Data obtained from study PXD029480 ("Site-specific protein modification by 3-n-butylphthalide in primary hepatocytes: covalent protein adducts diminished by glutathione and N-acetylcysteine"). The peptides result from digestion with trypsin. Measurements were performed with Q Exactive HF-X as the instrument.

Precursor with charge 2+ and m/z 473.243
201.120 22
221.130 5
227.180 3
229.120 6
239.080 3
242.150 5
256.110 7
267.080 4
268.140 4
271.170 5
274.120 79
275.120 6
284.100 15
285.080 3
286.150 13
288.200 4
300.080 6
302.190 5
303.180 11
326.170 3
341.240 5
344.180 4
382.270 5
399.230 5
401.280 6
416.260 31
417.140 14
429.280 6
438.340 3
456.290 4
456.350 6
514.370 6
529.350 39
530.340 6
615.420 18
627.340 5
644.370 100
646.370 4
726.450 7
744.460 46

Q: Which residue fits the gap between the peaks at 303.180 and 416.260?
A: For a gap of 113.080, the match is leucine or isoleucine (L/I), with residue mass 113.084.

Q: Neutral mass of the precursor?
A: 944.471 Da, i.e. (m/z − 1.00728) × 2.

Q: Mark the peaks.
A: 303.180 -> y2 | 416.260 -> y3 | 529.350 -> y4 | 644.370 -> y5 | 417.140 -> b3 | 286.150 -> y2-NH3 | 399.230 -> y3-NH3 | 627.340 -> y5-NH3 | 284.100 -> b2-H2O | 274.120 -> a2 | 229.120 -> DI internal | 242.150 -> IQ internal

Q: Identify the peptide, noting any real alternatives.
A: DWDIIQR
Chance of being right: 0.95
Not ruled out: n/a

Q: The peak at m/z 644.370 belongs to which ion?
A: At m/z 644.370: y5, corresponding to the last 5 residues (DIIQR), charge 1+.

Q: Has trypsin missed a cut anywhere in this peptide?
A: No.